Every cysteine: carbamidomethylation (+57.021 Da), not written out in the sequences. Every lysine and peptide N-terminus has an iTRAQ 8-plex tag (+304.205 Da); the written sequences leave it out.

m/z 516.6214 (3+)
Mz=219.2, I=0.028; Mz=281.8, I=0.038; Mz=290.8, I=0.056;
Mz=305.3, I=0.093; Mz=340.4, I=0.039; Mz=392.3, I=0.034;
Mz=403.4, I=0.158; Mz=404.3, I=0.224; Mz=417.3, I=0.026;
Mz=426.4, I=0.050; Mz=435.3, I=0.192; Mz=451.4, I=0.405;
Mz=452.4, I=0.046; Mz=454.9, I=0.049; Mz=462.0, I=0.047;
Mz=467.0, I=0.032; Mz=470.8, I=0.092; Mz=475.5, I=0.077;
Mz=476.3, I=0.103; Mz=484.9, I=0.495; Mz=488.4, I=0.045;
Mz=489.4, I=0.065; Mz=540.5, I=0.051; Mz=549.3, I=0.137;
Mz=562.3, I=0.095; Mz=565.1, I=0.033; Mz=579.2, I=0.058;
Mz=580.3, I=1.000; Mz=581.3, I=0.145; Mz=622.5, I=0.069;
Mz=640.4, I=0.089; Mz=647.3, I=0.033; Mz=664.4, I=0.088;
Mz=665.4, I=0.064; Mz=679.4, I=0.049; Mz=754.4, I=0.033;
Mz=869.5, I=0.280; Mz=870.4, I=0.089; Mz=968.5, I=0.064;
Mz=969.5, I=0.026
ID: STFNDVEK 0.99
Modified residues: only the fixed ones
Molecular formula: C54[13C]14H110N16[15N]2O22
Bond coverage: 6 of 7
Neutral mass: 1546.842 Da
Labelled peaks:
mz,ion
451.4,y1
580.3,y2
290.8,y2^2
679.4,y3
340.4,y3^2
454.9,y5^2
392.3,b1
640.4,b3
754.4,b4
869.5,b5
435.3,b5^2
968.5,b6
484.9,b6^2
549.3,b7^2
562.3,y2-H2O
426.4,b5-H2O^2
452.4,y1 M+1
581.3,y2 M+1
870.4,b5 M+1
969.5,b6 M+1

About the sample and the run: Sample: Rattus rattus. The sample: material: INS-1E insulinoma cells; strain: INS-1E. Digestion protease: trypsin. For these measurements the instrument was LTQ Orbitrap Velos and fragmentation was done by CID. MS2 resolution: low (0.5 m/z tolerance).